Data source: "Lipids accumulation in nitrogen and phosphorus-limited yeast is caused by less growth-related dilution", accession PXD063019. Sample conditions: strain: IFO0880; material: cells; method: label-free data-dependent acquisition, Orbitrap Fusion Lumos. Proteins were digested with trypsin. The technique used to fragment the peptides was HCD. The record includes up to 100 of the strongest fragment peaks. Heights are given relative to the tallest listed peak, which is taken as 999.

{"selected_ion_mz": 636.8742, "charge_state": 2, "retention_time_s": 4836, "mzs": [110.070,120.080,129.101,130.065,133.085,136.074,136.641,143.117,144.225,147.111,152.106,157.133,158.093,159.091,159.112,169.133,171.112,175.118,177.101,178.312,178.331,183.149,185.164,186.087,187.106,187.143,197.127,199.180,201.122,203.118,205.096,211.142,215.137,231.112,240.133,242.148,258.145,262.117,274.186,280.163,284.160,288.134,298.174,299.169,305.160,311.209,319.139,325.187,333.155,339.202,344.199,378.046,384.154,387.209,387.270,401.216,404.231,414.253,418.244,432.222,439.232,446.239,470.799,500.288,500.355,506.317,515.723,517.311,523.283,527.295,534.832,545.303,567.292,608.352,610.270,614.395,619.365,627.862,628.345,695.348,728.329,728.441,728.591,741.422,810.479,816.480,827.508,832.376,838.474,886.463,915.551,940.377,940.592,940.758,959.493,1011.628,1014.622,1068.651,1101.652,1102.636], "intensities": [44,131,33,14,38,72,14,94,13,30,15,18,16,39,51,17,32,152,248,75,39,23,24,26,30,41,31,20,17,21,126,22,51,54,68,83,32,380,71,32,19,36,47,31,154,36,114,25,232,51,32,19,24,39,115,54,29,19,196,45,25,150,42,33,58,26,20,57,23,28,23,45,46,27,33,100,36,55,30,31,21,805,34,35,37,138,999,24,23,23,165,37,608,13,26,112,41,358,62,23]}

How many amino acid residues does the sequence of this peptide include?
The peptide is 12 residues long.

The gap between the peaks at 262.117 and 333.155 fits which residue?
The step is 71.038; alanine (A) has residue mass 71.037 and matches it.

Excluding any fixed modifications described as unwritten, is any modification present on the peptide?
No modifications to list.

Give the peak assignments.
| m/z | ion |
|---|---|
| 120.080 | immonium F |
| 158.093 | y(1)-17 |
| 175.118 | y(1) |
| 177.101 | a(2) |
| 205.096 | b(2) |
| 242.148 | internal GAL |
| 262.117 | b(3) |
| 274.186 | y(2) |
| 305.160 | a(4) |
| 333.155 | b(4) |
| 387.270 | y(3) |
| 414.253 | y(7)(2+) |
| 418.244 | a(5) |
| 446.239 | b(5) |
| 470.799 | y(8)(2+) |
| 500.355 | y(4) |
| 506.317 | y(9)(2+) |
| 517.311 | a(6) |
| 527.295 | b(6)-18 |
| 534.832 | y(10)(2+) |
| 545.303 | b(6) |
| 614.395 | y(5) |
| 627.862 | precursor-18(2+) |
| 728.441 | y(6) |
| 810.479 | y(7)-17 |
| 827.508 | y(7) |
| 886.463 | b(9) |
| 940.592 | y(8) |
| 1011.628 | y(9) |
| 1068.651 | y(10) |

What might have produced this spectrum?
{"GFGALVNNILVR": "99%"}

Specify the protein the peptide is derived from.
Acyltransferase (AAT19DRAFT_13369, A0A2T0AEC2, Rhodotorula toruloides), residues 195 to 206; number of other genes with the same peptide: 3.

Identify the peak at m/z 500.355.
Ion y(4) is the peak at m/z 500.355: the last 4 residues (ILVR), charge 1+.

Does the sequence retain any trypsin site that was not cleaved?
No site was missed.

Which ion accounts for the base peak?
You are looking at y(7) at m/z 827.508, which corresponds to the last 7 residues (VNNILVR), charge 1+.